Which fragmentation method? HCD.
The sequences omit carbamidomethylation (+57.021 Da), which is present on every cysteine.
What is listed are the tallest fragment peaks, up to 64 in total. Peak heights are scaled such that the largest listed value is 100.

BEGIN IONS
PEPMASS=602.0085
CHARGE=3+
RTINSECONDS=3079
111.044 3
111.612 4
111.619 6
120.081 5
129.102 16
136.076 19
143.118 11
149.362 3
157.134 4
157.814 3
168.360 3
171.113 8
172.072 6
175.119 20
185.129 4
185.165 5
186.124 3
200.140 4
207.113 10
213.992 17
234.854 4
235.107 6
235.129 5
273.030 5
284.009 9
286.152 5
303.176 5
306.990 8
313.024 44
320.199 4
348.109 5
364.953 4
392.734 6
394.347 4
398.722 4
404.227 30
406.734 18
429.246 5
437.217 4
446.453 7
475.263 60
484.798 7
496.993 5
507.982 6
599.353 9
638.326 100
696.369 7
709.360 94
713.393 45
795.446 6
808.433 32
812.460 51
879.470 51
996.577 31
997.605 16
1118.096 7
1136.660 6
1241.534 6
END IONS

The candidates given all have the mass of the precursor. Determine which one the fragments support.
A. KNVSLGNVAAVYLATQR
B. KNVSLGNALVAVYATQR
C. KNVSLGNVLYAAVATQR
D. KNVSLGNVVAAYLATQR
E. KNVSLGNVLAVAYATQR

E fits best.

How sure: 99%
Annotated peaks:
m/z 175.119: y1 +R
m/z 303.176: y2 +Q
m/z 404.227: y3 +T
m/z 475.263: y4 +A
m/z 638.326: y5 +Y
m/z 709.360: y6 +A
m/z 808.433: y7 +V
m/z 879.470: y8 +A
m/z 429.246: b4
m/z 599.353: b6 +LG
m/z 713.393: b7 +N
m/z 812.460: b8 +V
m/z 406.734: b8++
m/z 996.577: b10 +LA
m/z 286.152: y2-NH3
m/z 696.369: b7-NH3
m/z 795.446: b8-NH3
m/z 143.118: int(LG-CO)
m/z 157.134: int(LA-CO)
m/z 171.113: int(LG)
m/z 172.072: int(GN)
m/z 185.129: int(LA)
m/z 207.113: int(AY-CO)
m/z 235.107: int(AY)
m/z 136.076: immonium Y